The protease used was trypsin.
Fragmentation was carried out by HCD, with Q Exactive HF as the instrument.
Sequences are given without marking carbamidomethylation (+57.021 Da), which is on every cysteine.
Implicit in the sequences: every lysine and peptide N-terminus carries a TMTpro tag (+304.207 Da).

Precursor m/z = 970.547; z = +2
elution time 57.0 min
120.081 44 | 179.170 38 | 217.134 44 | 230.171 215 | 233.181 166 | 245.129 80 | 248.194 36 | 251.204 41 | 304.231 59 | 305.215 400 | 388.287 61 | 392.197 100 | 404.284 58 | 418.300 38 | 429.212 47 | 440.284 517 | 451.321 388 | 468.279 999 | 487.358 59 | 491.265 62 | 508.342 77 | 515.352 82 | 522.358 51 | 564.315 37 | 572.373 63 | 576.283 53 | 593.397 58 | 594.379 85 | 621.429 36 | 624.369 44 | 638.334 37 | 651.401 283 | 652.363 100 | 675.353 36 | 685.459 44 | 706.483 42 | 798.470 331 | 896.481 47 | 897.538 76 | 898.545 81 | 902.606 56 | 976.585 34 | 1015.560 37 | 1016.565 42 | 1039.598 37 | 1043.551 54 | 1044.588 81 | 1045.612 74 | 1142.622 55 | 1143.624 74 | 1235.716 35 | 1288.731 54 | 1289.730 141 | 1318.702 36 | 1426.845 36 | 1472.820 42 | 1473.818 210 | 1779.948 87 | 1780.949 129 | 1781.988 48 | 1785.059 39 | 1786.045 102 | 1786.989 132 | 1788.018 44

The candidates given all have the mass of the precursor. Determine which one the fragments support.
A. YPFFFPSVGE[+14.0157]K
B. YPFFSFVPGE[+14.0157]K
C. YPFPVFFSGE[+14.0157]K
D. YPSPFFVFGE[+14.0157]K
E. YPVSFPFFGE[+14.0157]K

D, i.e. YPSPFFVFGE[+14.0157]K. Matched b and y ions: 5 for A, 5 for B, 5 for C, 12 for D and 7 for E.

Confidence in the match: 90%
Explained peaks: 468.279 b1 | 440.284 a1 | 305.215 cleaved tag | 451.321 y1 | 798.470 y4 | 651.401 y3 | 652.363 b3 | 392.197 internal PFF | 594.379 y2 | 898.545 y5 isotope | 245.129 internal PF | 897.538 y5 | 1143.624 b7 isotope | 491.265 internal PFFV | 1142.622 b7 | 1043.551 b6 | 1288.731 y8 | 576.283 internal PSPFF | 896.481 b5 | 429.212 internal PSPF | 120.081 immonium F | 217.134 internal PF-CO | 624.369 a3 | 1016.565 a6 isotope | 1472.820 y10 | 638.334 internal PFFVF | 1015.560 a6 | 675.353 internal PSPFFV